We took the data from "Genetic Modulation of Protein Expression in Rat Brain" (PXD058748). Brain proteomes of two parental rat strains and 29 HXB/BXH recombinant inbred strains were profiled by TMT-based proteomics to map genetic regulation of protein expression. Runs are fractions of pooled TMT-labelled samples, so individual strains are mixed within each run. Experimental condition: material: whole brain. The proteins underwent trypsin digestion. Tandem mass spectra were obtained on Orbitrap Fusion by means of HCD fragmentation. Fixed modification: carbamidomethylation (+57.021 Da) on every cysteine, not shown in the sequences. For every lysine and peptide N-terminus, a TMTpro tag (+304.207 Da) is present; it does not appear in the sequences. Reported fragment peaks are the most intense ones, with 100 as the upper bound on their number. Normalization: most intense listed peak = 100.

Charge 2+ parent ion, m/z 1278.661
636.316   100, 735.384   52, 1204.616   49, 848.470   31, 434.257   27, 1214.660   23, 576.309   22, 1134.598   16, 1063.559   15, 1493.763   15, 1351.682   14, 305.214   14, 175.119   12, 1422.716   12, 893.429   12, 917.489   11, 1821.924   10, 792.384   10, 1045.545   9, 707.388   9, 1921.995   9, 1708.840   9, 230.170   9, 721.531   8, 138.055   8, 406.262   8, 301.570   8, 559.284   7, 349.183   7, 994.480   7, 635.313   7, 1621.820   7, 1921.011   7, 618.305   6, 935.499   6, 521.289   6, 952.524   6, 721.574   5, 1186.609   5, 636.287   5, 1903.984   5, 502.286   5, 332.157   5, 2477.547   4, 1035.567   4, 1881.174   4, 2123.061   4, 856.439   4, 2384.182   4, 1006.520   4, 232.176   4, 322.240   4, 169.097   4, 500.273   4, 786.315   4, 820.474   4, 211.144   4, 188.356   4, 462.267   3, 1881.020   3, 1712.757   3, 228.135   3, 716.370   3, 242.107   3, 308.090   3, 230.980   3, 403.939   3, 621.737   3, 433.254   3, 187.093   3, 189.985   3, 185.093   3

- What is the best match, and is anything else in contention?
  1. ESDVLSQAAFPLTTSENISSR (very high)

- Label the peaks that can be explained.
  {"175.119": "y(1) +R", "349.183": "y(3) +SS", "462.267": "y(4) +I", "576.309": "y(5) +N", "792.384": "y(7) +SE", "893.429": "y(8) +T", "994.480": "y(9) +T", "1204.616": "y(11) +PL", "1351.682": "y(12) +F", "1422.716": "y(13) +A", "1493.763": "y(14) +A", "1621.820": "y(15) +Q", "1708.840": "y(16) +S", "1821.924": "y(17) +L", "1921.011": "y(18) +V", "2123.061": "y(20) +SD", "434.257": "b(1) +E", "521.289": "b(2) +S", "636.316": "b(3) +D", "735.384": "b(4) +V", "848.470": "b(5) +L", "935.499": "b(6) +S", "1063.559": "b(7) +Q", "1134.598": "b(8) +A", "332.157": "y(3)-17", "559.284": "y(5)-17", "1186.609": "y(11)-18", "1903.984": "y(18)-17", "618.305": "b(3)-18", "917.489": "b(6)-18", "1045.545": "b(7)-18", "406.262": "a(1)", "707.388": "a(4)", "820.474": "a(5)", "1035.567": "a(7)", "211.144": "internal PL", "228.135": "internal NI", "500.273": "internal PLTTS", "305.214": "whole tag"}

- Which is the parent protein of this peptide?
  Golgin B1 (Golgb1, G3V6A8), residues 2750 to 2770.

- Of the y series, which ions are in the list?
  y1, y3, y4, y5, y7, y8, y9, y11, y12, y13, y14, y15, y16, y17, y18 and y20.

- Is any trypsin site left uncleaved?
  Zero.

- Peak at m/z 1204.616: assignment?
  It is y(11) at m/z 1204.616: the last 11 residues (PLTTSENISSR), charge 1+.